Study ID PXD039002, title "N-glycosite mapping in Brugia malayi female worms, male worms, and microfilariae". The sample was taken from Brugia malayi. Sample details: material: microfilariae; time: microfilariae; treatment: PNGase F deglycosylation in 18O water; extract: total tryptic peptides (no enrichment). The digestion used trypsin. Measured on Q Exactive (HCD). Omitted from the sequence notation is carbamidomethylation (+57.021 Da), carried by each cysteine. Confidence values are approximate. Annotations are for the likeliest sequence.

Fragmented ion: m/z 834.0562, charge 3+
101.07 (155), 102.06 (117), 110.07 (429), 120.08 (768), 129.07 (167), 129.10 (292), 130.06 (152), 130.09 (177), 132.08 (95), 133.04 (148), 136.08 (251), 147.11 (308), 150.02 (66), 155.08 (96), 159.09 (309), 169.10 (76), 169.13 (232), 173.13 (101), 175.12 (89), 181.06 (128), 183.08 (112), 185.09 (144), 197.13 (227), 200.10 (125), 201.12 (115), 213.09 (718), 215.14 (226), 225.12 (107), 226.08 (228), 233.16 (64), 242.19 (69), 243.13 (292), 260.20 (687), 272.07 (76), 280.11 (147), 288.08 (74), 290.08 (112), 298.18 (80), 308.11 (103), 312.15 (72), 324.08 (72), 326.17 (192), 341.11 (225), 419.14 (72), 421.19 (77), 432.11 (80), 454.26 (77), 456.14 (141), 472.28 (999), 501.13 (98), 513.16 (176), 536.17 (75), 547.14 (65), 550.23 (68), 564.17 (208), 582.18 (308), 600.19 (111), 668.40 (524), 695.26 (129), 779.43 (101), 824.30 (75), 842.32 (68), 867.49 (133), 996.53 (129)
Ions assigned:
ion	m/z
imm Q	101.07
imm E	102.06
imm F	120.08
y1-H2O	129.10
y1-NH3	130.09
imm C(cam)	133.04
y1	147.11
PV-CO internal	169.13
SL-CO internal	173.13
PD-CO internal	185.09
PV internal	197.13
AQ internal	200.10
SL internal	201.12
PD internal	213.09
LE-CO internal	215.14
LE-H2O internal	225.12
b2	226.08
y2-H2O	242.19
LE internal	243.13
y2	260.20
EC-H2O internal	272.07
CF-CO internal	280.11
DDG internal	288.08
EC internal	290.08
CF internal	308.11
VPD internal	312.15
b3-NH3	324.08
PDI internal	326.17
b3	341.11
CFL internal	421.19
y4-H2O	454.26
b4	456.14
y4	472.28
b5	513.16
LECF internal	550.23
b6-H2O	582.18
b6	600.19
y6	668.40
b7-H2O	695.26
y7-NH3	779.43
b8-H2O	824.30
b8	842.32
y8	867.49
y9	996.53
Proposed sequence: (pyro)-QNDDGSLELECFLEAQPVPDIK (confidence 99%)
Modified residues: cyclisation to pyroglutamate on the N-terminus
Calculated mass: 2499.1475 Da
Mass error: -0.3 ppm
Backbone bonds with an ion: 12 of 21
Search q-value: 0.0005
Protein match: BMA-DIM-1 (bma-dim-1, A0A0K0J5A2)
Location: 17-38
Organism: Brugia malayi
Order taken from the database: Q1-N2, L7-E8, L9-L13, A15-Q16, P17-V18, P19-D20